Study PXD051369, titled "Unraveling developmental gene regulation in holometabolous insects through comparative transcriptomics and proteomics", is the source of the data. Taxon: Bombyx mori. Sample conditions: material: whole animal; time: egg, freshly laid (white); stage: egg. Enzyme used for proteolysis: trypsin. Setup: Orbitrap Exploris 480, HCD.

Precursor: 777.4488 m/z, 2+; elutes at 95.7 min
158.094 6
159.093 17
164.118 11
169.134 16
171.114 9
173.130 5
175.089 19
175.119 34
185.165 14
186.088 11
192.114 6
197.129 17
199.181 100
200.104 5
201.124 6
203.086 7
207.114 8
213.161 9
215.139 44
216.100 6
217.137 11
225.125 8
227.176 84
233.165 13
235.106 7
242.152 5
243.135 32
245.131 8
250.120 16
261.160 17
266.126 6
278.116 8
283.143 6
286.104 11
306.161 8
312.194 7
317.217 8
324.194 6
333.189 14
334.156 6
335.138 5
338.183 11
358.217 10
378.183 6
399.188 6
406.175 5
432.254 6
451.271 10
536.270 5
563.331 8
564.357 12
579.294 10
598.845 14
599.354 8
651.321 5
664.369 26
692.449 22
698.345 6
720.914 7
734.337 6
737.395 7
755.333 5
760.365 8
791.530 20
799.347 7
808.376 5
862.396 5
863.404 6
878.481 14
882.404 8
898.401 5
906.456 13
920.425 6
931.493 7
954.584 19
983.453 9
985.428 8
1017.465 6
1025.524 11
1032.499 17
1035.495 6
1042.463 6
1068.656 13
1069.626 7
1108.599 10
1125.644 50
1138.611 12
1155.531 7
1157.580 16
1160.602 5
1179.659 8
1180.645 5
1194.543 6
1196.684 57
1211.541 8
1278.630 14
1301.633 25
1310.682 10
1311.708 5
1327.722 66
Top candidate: LIMAGNYVKIIYR
Confidence in the match: 0.50
Could also be: LIMAGNYVKLIYR (confidence 0.50)
Peak labels for the first candidate: 158.094 [y1-NH3], 175.089 [int. MA-CO], 175.119 [y1], 199.181 [a2], 203.086 [int. MA], 217.137 [int. IM-CO], 227.176 [b2], 245.131 [int. IM], 250.120 [int. NY-CO], 278.116 [int. NY], 335.138 [int. GNY], 338.183 [y2], 358.217 [b3], 406.175 [int. AGNY], 451.271 [y3], 563.331 [y9²⁺], 564.357 [y4], 598.845 [y10²⁺], 664.369 [y11²⁺], 692.449 [y5], 720.914 [y12²⁺], 954.584 [y7], 1125.644 [y9], 1179.659 [y10-NH3], 1196.684 [y10], 1310.682 [y11-NH3], 1327.722 [y11]